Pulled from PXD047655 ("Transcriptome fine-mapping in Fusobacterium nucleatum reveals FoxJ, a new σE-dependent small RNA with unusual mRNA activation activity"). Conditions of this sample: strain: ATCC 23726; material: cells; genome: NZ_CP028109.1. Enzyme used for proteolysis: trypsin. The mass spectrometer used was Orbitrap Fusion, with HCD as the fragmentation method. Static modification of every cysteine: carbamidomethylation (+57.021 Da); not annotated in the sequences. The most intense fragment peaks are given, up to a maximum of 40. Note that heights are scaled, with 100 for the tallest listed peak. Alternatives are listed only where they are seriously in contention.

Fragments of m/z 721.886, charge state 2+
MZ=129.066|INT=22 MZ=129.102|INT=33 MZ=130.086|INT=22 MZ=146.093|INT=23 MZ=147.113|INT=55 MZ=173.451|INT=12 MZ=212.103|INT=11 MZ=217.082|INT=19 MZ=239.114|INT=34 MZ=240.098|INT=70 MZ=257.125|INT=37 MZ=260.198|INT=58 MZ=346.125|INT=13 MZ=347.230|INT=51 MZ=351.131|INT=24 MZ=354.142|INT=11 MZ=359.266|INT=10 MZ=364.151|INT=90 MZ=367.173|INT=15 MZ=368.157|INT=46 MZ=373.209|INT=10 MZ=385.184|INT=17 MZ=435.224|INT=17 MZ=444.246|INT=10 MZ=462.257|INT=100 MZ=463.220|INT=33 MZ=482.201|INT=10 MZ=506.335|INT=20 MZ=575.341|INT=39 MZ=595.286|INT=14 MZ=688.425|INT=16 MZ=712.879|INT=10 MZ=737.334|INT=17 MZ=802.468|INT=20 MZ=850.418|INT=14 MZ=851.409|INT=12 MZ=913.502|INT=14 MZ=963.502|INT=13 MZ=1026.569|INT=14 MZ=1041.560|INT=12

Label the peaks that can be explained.
y1+ at 147.113, y2+ at 260.198, y3+ at 347.230, y4+ at 462.257, y5+ at 575.341, y6+ at 688.425, y7+ at 802.468, b2+ at 257.125, b3+ at 385.184, y1-H2O+ at 129.102, y1-NH3+ at 130.086, y4-H2O+ at 444.246, y8-NH3+ at 913.502, y9-NH3+ at 1041.560, b2-H2O+ at 239.114, b2-NH3+ at 240.098, b3-H2O+ at 367.173, b3-NH3+ at 368.157, b6-H2O+ at 737.334, b7-H2O+ at 850.418, b7-NH3+ at 851.409, b8-H2O+ at 963.502, prec-H2O++ at 712.879

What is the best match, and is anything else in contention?
QQQQQNLLN(deam)SLK
Estimated probability: 99%

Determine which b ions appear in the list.
b2 and b3.

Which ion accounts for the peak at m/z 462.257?
The peak at m/z 462.257 is the ion y4+, which here means the last 4 residues (NSLK), charge 1+.

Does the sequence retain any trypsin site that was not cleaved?
None present.